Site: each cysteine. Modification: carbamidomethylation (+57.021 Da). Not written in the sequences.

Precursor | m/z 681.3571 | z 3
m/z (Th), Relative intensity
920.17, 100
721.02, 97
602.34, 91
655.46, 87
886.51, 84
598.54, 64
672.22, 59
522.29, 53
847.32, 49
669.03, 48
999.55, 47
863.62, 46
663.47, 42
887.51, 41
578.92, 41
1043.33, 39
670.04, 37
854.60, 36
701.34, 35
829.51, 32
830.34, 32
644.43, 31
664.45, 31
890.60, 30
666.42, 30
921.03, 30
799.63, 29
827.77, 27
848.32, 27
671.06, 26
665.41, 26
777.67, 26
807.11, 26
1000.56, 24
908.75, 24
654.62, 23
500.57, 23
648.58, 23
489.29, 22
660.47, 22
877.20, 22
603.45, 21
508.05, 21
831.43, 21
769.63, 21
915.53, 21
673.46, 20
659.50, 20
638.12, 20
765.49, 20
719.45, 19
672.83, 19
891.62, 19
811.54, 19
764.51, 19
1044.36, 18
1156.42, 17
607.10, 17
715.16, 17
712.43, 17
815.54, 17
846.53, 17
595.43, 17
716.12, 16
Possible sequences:
1. GVCGACNQPVIGQVITALGK - confident
Elemental formula: C86H148N26O27S2 | Calculated mass: 2041.0449 Da | Intensity explained: 51% | Backbone bonds with an ion: 11 of 19 | Neutral mass: 2041.049 Da | Residues the ladder does not order: G1-A5, N7-Q8, P9-V10, A17-L18, G19-K20
Explained peaks: 489.29 = y5, 602.34 = y6, 701.34 = y7, 829.51 = y8, 886.51 = y9, 999.55 = y10, 500.57 = y10^2, 598.54 = y12^2, 719.45 = y14^2, 799.63 = y15^2, 847.32 = b8, 1043.33 = b10, 522.29 = b10^2, 1156.42 = b11, 578.92 = b11^2, 721.02 = b14^2, 827.77 = b16^2, 920.17 = b18^2, 854.60 = b17-18^2 or y17-18^2, 863.62 = y17^2 or b17^2, 603.45 = y6 isotope, 848.32 = b8 isotope, 887.51 = y9 isotope, 1000.56 = y10 isotope, 1044.36 = b10 isotope

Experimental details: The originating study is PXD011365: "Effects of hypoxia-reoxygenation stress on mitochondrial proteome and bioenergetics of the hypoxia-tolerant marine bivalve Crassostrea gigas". This one is from Magallana gigas. Recorded for this sample: material: gill mitochondria; extract: phosphoprotein-enriched mitochondrial proteins. The proteins underwent trypsin digestion. Fragment m/z values are accurate only to about 0.5.